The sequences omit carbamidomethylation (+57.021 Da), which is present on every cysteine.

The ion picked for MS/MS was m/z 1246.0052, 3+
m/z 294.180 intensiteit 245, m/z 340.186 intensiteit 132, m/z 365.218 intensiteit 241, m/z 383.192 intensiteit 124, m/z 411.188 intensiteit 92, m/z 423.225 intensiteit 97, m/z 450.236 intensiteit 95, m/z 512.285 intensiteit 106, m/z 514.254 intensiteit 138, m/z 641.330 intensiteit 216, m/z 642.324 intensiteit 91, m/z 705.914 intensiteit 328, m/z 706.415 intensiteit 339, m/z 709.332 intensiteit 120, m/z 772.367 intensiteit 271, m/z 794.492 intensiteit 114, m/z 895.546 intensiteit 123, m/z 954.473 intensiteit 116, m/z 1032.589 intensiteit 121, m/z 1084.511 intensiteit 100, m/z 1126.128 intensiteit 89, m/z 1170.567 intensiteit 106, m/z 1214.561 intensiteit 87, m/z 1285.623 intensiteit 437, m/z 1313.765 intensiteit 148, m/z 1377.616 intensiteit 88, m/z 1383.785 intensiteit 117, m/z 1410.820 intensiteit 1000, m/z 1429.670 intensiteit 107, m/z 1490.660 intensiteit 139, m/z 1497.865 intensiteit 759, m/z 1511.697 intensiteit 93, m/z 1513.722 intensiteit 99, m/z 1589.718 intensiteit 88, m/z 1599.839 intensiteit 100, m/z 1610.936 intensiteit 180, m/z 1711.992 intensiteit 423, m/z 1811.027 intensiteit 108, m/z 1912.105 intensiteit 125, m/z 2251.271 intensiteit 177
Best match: SLPPVAFEMPLTSDPELTVTISPPLAHTGPGPVLVR
Estimated confidence: 90%
Intensity explained: 68%; Bonds covered: 11 of 35; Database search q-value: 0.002; Residues the ladder does not order: S1-D14, P15-L17, P24-A26, G29-R36
What each peak is: 294.180 is int PPV; 340.186 is int PEL; 365.218 is int PPVA; 512.285 is int PPVAF; 514.254 is int PLTSD; 641.330 is int PPVAFE; 705.914 is y(14)²⁺; 706.415 is y(14)²⁺+i; 794.492 is y(8); 895.546 is y(9); 954.473 is b(9)-H2O; 1032.589 is y(10); 1126.128 is y(22)²⁺; 1313.765 is y(13); 1410.820 is y(14); 1497.865 is y(15); 1610.936 is y(16); 1711.992 is y(17); 1811.027 is y(18); 1912.105 is y(19); 2251.271 is y(22)

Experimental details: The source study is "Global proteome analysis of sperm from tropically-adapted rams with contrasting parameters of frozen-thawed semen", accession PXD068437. Species of origin: Ovis aries. Recorded for this sample: strain: hair sheep. The proteins underwent trypsin digestion. MS instrument: Q Exactive Plus.